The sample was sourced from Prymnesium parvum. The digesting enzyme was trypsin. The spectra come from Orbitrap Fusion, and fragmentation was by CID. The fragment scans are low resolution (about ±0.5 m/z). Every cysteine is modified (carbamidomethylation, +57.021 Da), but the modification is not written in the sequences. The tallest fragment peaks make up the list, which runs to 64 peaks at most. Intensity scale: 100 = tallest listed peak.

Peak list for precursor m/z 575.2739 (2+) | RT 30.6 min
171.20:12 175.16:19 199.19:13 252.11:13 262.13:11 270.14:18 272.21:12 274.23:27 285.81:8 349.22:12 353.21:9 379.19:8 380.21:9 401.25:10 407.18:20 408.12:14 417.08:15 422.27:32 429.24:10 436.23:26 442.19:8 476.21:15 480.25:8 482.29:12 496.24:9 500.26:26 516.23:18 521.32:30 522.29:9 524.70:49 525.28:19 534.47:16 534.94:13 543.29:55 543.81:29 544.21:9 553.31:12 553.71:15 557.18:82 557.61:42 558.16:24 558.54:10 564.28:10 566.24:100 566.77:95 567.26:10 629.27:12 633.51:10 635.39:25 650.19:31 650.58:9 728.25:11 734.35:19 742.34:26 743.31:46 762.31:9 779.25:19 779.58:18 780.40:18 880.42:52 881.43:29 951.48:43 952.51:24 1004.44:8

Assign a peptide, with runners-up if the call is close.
{"TPATEEVM(ox)QK": 0.99}

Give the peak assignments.
a2 171.20, b2 199.19, b3-H2O 252.11, b3 270.14, b4-H2O 353.21, y3 422.27, y8(2+) 476.21, b5-H2O 482.29, b5 500.26, y4 521.32, y4 M+1 522.29, y9(2+) 524.70, precursor-H2O(2+) 566.24, b6 629.27, y5 650.19, y6-NH3 762.31, y6 779.25, y7 880.42, y7 M+1 881.43, y8 951.48, y8 M+1 952.51